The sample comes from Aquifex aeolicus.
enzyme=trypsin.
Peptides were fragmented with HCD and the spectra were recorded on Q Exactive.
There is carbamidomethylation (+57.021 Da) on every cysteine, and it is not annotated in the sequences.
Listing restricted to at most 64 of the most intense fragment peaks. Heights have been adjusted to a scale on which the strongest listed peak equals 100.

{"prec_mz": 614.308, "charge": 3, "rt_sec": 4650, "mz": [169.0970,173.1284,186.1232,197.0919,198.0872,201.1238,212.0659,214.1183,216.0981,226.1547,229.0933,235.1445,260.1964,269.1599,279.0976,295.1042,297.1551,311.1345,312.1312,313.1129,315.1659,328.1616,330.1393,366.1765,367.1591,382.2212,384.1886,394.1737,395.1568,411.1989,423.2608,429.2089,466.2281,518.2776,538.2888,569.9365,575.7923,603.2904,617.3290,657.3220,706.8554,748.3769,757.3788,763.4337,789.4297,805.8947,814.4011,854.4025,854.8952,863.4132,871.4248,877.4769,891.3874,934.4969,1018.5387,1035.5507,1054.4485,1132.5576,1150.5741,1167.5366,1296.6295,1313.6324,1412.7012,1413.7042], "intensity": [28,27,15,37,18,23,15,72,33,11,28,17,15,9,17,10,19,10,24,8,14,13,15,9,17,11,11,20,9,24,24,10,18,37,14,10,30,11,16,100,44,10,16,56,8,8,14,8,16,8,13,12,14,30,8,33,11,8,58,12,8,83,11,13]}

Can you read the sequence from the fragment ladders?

Converting the precursor at m/z 614.308 (3+) to neutral mass gives 1839.902 Da.

y ions, from the C-terminus, starting at water plus a proton (19.018):
y2 260.1964: +241.1786 = possibly K + L/I
y3 423.2608: +163.0644 = Y
y4 538.2888: +115.0280 = D
y6 763.4337: +225.1449 = possibly K + P
y7 877.4769: +114.0432 = N
y8 934.4969: +57.0200 = G
y9 1035.5507: +101.0538 = T
y10 1150.5741: +115.0234 = D
y11 1313.6324: +163.0583 = Y
y12 1412.7012: +99.0688 = V
Last y ion to whole peptide (MH+): 428.21 = a gap, not read here

b series from the N-terminal end, starting value H+ (1.007):
b2 214.1183: +213.1110 = possibly G + R, or N + V
b3 328.1616: +114.0433 = N
b4 429.2089: +101.0473 = T

Sequence with mass gaps: {213.1110}NTVYDTGN{225.1449}DY{241.1786}.

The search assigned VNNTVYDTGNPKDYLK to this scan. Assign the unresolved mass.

- VN: calculated 213.111, observed 213.1110
- PK: calculated 225.148, observed 225.1449
- LK: calculated 241.179, observed 241.1786
Its calculated mass is 1839.900 Da, and the precursor gives 1839.902.

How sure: 99%
Ion assignments:
173.1284 → internal TV-CO
186.1232 → a(2)
197.0919 → b(2)-NH3
198.0872 → internal NT-H2O
201.1238 → internal TV
214.1183 → b(2)
216.0981 → internal NT
226.1547 → internal PK
229.0933 → internal NN
260.1964 → y(2)
279.0976 → internal YD
297.1551 → internal NTV-H2O
311.1345 → b(3)-NH3
312.1312 → internal NNT-H2O
315.1659 → internal NTV
328.1616 → b(3)
330.1393 → internal NNT
382.2212 → y(6)++
411.1989 → b(4)-H2O
423.2608 → y(3)
429.2089 → b(4)
518.2776 → y(9)++
538.2888 → y(4)
575.7923 → y(10)++
617.3290 → internal PKDYL
657.3220 → y(11)++
706.8554 → y(12)++
748.3769 → y(13)-H2O++
757.3788 → y(13)++
763.4337 → y(6)
805.8947 → y(14)-NH3++
814.4011 → y(14)++
871.4248 → y(15)++
877.4769 → y(7)
934.4969 → y(8)
1035.5507 → y(9)
1132.5576 → y(10)-H2O
1150.5741 → y(10)
1313.6324 → y(11)
1412.7012 → y(12)
1413.7042 → y(12) isotope